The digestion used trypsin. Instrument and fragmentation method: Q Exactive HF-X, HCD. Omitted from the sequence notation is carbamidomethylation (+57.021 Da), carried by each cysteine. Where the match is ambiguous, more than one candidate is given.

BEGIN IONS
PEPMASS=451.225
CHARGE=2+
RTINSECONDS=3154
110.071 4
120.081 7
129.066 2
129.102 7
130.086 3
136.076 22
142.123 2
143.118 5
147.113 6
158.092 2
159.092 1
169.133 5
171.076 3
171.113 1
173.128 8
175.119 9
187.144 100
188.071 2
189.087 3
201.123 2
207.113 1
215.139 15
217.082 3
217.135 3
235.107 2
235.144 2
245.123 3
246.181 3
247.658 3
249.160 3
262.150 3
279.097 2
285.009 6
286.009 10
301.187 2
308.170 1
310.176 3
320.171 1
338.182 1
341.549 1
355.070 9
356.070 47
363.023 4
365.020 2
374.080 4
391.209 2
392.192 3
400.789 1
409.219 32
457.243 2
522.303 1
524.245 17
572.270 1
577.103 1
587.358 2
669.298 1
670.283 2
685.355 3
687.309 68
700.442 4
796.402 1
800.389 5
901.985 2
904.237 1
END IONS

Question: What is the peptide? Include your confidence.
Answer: TLYDFSR
Confidence in the match: 0.99

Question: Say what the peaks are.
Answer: imm. F (120.08); imm. Y (136.08); y1-17 (158.09); y1 (175.12); a2 (187.14); int FS-28 (207.11); b2 (215.14); int FS (235.11); y2-17 (245.12); y2 (262.15); int YD (279.10); y3-18 (391.21); y3-17 (392.19); y3 (409.22); y4 (524.25); y5-18 (669.30); y5-17 (670.28); y5 (687.31); y6 (800.39)

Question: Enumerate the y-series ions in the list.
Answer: y1, y2, y3, y4, y5 and y6.

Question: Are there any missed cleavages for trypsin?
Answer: No missed cleavages.

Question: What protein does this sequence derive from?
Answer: Predicted membrane protein (A0A0F7SMB0), residues 96 to 102.